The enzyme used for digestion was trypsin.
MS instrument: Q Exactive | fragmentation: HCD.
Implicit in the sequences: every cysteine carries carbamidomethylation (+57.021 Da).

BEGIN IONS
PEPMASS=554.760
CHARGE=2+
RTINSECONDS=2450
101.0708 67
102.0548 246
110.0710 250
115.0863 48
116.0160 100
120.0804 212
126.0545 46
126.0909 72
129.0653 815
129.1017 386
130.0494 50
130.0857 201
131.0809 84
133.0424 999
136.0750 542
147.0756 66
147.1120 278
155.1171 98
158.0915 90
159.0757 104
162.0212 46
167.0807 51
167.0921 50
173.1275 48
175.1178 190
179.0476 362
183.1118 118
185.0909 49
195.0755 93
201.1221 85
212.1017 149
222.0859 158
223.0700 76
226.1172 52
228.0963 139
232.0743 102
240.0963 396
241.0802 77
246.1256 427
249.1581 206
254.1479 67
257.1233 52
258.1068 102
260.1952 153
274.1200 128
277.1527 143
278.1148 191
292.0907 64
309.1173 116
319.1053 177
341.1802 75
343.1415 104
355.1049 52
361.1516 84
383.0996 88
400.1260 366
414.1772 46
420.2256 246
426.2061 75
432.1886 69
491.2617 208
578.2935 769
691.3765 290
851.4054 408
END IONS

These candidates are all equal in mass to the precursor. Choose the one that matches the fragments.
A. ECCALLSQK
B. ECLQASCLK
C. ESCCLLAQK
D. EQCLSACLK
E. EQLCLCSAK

Answer: D
Count of matched b and y ions: 1 for A, 4 for B, 1 for C, 9 for D and 5 for E.

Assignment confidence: firm
Peak annotations:
m/z 147.1120: y1
m/z 260.1952: y2
m/z 420.2256: y3
m/z 491.2617: y4
m/z 578.2935: y5
m/z 691.3765: y6
m/z 851.4054: y7
m/z 426.2061: y7 2+
m/z 258.1068: b2
m/z 129.1017: y1-H2O
m/z 130.0857: y1-NH3
m/z 240.0963: b2-H2O
m/z 241.0802: b2-NH3
m/z 400.1260: b3-H2O
m/z 102.0548: a1
m/z 319.1053: internal SAC
m/z 343.1415: internal CLS-H2O
m/z 361.1516: internal CLS
m/z 432.1886: internal CLSA
m/z 101.0708: imm Q
m/z 133.0424: imm C(cam)